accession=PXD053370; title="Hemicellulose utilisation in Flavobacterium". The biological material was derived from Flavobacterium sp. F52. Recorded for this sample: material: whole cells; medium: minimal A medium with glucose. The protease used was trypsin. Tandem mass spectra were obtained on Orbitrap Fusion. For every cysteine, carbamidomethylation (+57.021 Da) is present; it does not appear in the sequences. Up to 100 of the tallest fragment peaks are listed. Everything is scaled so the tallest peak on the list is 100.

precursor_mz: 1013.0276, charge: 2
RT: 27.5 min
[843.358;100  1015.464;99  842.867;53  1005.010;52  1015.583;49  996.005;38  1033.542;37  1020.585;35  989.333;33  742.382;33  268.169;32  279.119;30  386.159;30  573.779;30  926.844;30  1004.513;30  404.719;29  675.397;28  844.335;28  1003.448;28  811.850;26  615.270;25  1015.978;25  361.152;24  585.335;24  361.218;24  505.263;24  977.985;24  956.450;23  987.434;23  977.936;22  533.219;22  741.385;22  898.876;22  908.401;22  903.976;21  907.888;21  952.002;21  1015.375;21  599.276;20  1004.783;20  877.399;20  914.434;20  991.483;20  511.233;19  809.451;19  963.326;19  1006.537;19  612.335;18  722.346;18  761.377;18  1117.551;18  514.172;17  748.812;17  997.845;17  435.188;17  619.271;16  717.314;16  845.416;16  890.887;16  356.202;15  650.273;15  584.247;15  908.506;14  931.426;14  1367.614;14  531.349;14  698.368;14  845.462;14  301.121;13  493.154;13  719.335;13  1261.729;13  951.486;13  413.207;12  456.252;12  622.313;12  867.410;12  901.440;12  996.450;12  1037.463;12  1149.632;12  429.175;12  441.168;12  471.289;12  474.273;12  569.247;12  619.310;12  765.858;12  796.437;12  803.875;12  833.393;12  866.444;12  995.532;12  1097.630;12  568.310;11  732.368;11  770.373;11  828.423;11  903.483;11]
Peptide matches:
- RSNHVTIVLGAINNTQSNS [90%]
Modifications: none; Formula: C83H141N29O30; Matched intensity: 12%; Bonds covered: 6 of 18; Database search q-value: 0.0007; Measured neutral mass: 2024.041 Da; Order taken from the database: R1-L9, G10-A11, N14-T15, Q16-S17, N18-S19
Fragment assignments:
1005.010  parent-NH3²⁺ 13C
1020.585  b9
1004.513  parent-NH3²⁺
987.434  y10-H2O
952.002  b18-NH3²⁺
877.399  y8
435.188  y4
650.273  y6
931.426  y9-NH3
1261.729  b12
951.486  b18-H2O²⁺
903.483  b17²⁺